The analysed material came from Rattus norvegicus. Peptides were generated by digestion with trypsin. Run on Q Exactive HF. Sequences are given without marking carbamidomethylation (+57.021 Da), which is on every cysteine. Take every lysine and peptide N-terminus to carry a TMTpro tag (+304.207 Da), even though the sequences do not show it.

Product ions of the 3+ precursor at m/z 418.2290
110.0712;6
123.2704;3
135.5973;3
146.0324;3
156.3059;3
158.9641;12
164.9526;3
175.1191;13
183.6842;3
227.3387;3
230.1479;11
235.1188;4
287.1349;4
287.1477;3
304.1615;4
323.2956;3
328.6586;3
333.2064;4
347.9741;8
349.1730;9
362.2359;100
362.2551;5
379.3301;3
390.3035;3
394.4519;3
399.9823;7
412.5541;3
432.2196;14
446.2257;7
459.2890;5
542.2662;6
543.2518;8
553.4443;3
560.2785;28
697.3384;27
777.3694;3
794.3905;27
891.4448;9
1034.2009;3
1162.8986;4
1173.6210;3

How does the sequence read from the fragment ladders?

Precursor m/z = 418.2290, charge = 3+, neutral mass = 1251.665 Da.

The y series goes from the C-terminus, and its starting value is water plus a proton (19.018):
y1 175.1191: +156.1013 = R
y2 304.1615: +129.0424 = E
y3 432.2196: +128.0581 = Q
y4 560.2785: +128.0589 = Q
y5 697.3384: +137.0599 = H
y6 794.3905: +97.0521 = P
y7 891.4448: +97.0543 = P
Final y -> MH+: 361.23 = G with the terminal +304.21

b ladder (N-terminus first), start = proton (1.007):
b1 362.2359: +361.2286 = G with the terminal +304.21
b2 459.2890: +97.0531 = P

Match = GPPHQQER, mass (calc.) = 1251.664 Da.

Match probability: 99%
Ions assigned: H immonium (110.0712); y1 (175.1191); int. PH (235.1188); y2-NH3 (287.1349); y2 (304.1615); y5 2+ (349.1730); b1 (362.2359); p-NH3 3+ (412.5541); y3 (432.2196); y7 2+ (446.2257); b2 (459.2890); y4-H2O (542.2662); y4-NH3 (543.2518); y4 (560.2785); y5 (697.3384); y6-NH3 (777.3694); y6 (794.3905); y7 (891.4448)